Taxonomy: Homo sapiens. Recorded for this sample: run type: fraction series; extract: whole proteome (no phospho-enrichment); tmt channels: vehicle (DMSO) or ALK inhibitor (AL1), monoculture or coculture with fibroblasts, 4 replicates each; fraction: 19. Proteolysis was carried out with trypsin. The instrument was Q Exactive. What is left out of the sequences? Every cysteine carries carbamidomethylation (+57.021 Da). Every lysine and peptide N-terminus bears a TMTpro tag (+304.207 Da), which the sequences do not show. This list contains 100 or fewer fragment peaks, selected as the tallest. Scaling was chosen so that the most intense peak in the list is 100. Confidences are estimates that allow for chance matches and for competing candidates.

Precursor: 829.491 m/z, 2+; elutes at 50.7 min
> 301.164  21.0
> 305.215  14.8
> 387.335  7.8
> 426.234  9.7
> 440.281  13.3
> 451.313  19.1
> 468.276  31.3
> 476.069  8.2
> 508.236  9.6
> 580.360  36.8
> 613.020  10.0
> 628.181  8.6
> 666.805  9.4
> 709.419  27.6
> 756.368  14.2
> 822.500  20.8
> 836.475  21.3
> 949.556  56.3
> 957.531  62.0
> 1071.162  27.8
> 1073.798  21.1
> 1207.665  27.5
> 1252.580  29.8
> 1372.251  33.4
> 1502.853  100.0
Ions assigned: y1 +K 451.313, y2 +E 580.360, y4 +QQ 836.475, y5 +L 949.556, b1 +Y 468.276, b3 +LQ 709.419, b4 +L 822.500, b7 +QQE 1207.665, a1 440.281, whole tag 305.215
Match: YLQLQQEK, confident, 98%
Formula: C63[13C]14H126N14[15N]4O21
Theoretical neutral mass: 1656.9696 Da
Matched intensity: 42%
Backbone bonds with an ion: 5 of 7
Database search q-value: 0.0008